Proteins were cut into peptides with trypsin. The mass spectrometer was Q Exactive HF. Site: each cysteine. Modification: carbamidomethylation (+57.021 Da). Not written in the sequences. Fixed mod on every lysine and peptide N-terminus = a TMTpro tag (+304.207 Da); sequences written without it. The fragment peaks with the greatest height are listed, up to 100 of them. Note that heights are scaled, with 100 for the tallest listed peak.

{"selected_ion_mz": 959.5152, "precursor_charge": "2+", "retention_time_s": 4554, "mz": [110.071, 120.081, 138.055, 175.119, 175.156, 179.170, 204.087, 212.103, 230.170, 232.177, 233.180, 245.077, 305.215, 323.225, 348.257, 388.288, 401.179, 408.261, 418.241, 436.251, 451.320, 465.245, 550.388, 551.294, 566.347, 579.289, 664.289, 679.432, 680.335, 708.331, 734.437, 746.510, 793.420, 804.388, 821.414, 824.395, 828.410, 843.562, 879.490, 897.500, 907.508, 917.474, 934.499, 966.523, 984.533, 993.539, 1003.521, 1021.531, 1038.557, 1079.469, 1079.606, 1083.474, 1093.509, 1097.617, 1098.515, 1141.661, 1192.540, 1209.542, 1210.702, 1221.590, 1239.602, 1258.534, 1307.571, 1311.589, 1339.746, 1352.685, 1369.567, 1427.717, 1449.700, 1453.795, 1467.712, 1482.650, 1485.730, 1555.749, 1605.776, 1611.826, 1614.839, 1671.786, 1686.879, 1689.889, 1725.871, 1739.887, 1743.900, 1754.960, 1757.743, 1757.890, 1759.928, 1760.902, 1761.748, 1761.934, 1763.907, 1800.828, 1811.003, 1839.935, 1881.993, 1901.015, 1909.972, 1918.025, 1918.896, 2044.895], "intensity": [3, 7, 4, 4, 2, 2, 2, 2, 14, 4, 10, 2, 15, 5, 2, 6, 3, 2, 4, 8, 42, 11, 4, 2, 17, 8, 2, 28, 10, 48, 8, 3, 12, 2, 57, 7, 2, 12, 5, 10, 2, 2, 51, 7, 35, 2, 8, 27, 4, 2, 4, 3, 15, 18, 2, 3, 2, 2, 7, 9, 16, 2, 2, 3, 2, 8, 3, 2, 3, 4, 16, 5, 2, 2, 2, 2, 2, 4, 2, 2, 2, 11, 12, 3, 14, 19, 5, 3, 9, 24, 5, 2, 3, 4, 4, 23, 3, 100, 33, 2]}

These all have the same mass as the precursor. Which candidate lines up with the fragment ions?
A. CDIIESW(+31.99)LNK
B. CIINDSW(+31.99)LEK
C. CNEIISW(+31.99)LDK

C
b and y ions matched: 4 for A, 4 for B and 18 for C.

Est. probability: 90%
Explained peaks: p+ = 1918.025 | b_4+ = 821.414 | b_5+ = 934.499 | b_3+ = 708.331 | y_1+ = 451.320 | y_5+ = 984.533 | y_3+ = 679.432 | b_6+ = 1021.531 | y_6+ = 1097.617 | y_2+ = 566.347 | b_7+ = 1239.602 | b_9+ = 1467.712 | tag ion = 305.215 | a_4+ = 793.420 | b_1+ = 465.245 | a_3+ = 680.335 | y_4+ = 897.500 | b_7-H2O+ = 1221.590 | b_8+ = 1352.685 | b_6-H2O+ = 1003.521 | b_2+ = 579.289 | y_5-H2O+ = 966.523 | y_7+ = 1210.702 | y_4-H2O+ = 879.490 | y_9+ = 1453.795 | y_6-H2O+ = 1079.606 | b_9-H2O+ = 1449.700 | y_8+ = 1339.746 | a_6+ = 993.539 | b_5-NH3+ = 917.474 | a_2+ = 551.294 | b_4-NH3+ = 804.388